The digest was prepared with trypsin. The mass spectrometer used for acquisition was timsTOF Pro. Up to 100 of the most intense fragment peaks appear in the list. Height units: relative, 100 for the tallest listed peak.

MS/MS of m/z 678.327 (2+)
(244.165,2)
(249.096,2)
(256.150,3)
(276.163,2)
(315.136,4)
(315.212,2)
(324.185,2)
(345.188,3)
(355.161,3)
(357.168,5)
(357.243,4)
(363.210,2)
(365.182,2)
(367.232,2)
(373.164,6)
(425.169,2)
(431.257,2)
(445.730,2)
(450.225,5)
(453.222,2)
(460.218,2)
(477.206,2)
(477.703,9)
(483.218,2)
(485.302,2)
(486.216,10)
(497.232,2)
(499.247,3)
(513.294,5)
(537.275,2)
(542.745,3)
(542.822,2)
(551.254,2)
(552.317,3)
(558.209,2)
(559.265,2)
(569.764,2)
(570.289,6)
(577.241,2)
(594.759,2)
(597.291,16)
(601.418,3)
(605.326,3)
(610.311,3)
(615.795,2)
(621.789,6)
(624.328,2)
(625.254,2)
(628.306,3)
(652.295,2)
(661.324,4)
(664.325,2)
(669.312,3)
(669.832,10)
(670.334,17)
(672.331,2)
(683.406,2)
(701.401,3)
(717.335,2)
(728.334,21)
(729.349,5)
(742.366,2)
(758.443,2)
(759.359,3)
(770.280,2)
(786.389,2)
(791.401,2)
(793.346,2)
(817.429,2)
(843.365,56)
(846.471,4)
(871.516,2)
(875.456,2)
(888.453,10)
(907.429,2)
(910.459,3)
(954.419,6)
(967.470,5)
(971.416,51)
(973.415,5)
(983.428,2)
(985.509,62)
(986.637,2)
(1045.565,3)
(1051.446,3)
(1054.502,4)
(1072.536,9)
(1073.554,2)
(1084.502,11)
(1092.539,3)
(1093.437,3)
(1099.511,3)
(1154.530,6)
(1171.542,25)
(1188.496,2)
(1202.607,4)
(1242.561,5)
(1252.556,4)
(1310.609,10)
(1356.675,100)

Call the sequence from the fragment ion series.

Neutral mass 1354.639 Da (precursor m/z 678.327, 2+).

y ladder from the C-terminus, baseline water + proton = 19.018:
y2 276.163: +257.145 = perhaps E + K, or R + T (order unknown)
y4 450.225: +174.062 = a mass that would fit S + S
y5 597.291: +147.066 = F
y6 728.334: +131.043 = M
y7 843.365: +115.031 = D
y8 971.416: +128.051 = Q
y9 1084.502: +113.086 = L/I
y10 1171.542: +87.040 = S
y11 1242.561: +71.019 = A
The gap from the last y ion to the whole peptide (MH+) is 113.09, which corresponds to L/I

b series, reading in from the N-terminus, initial value a proton (1.007):
b? 513.294: +512.287 = unidentified residues
b? 759.359: +246.065 = perhaps D + M (order unknown)

Partial sequence: LASLQDMF[174.062][257.145]. Each L may be isoleucine.

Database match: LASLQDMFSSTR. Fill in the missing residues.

The gap of 174.062 is SS, calculated 174.064.
The gap of 257.145 is TR, calculated 257.149.
Its calculated mass is 1354.655 Da, and the precursor gives 1354.639.

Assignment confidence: very strong, 99%
Labelled peaks: a3 = 244.165 | y2 = 276.163 | y3-H2O = 345.188 | b4-H2O = 367.232 | y4 = 450.225 | y8-H2O 2+ = 477.206 | y8-NH3 2+ = 477.703 | a5 = 485.302 | y8 2+ = 486.216 | b5 = 513.294 | y9 2+ = 542.745 | y5 = 597.291 | b6-H2O = 610.311 | y11 2+ = 621.789 | prec-H2O 2+ = 669.312 | prec-NH3 2+ = 669.832 | y6 = 728.334 | b7 = 759.359 | y7 = 843.365 | y8 = 971.416 | y9 = 1084.502 | y10-NH3 = 1154.530 | y10 = 1171.542 | y11 = 1242.561